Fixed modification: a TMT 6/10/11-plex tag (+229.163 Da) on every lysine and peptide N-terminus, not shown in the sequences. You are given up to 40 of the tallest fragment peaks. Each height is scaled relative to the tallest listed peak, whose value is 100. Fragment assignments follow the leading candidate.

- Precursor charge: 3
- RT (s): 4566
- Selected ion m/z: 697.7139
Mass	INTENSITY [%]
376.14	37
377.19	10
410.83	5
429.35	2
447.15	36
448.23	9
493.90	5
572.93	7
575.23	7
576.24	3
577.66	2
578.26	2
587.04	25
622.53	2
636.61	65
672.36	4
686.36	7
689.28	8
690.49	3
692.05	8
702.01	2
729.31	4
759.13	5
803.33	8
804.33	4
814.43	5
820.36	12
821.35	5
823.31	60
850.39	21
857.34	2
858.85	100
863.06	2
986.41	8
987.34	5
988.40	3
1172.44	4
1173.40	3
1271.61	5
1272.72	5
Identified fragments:
ion	m/z
y1 +K	376.14
y2 +A	447.15
y3 +Q	575.23
y4 +N	689.28
y5 +M	820.36
b5	729.31
b6 +Q	857.34
b7 +E	986.41
b8 +W	1172.44
b8++	587.04
b9 +V	1271.61
b9++	636.61
b12++ +MNQ	823.31
b13++ +A	858.85
y4-NH3	672.36
y5-NH3	803.33
b8-H2O++	577.66
y1 M+1	377.19
y2 M+1	448.23
y3 M+1	576.24
y5-NH3 M+1	804.33
y5 M+1	821.35
b7 M+1	987.34
b8 M+1	1173.40
b9 M+1	1272.72
First choice: ITDAVQEWVMNQAK, probability 99%
Mods: only the fixed ones | Error: -1.8 ppm | Matched intensity: 84% | Bond coverage: 9 of 13 | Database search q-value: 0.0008 | Protein's organism: Homo sapiens | Order not fixed by the main ion series: I1-V5

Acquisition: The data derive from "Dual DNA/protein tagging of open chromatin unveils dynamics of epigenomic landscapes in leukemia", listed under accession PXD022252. Taxonomy: Homo sapiens. Biotin-labelled nuclear lysates enriched on streptavidin beads, on-bead LysC/trypsin digestion, TMT labelling, pooling, basic reversed-phase fractionation into 24 fractions; nanoLC on Accucore C18, Orbitrap Fusion with SPS-MS3 TMT quantification. The digesting enzyme was trypsin. Precursors were fragmented using CID; instrument: LTQ Orbitrap. MS2 resolution: low (0.5 m/z tolerance).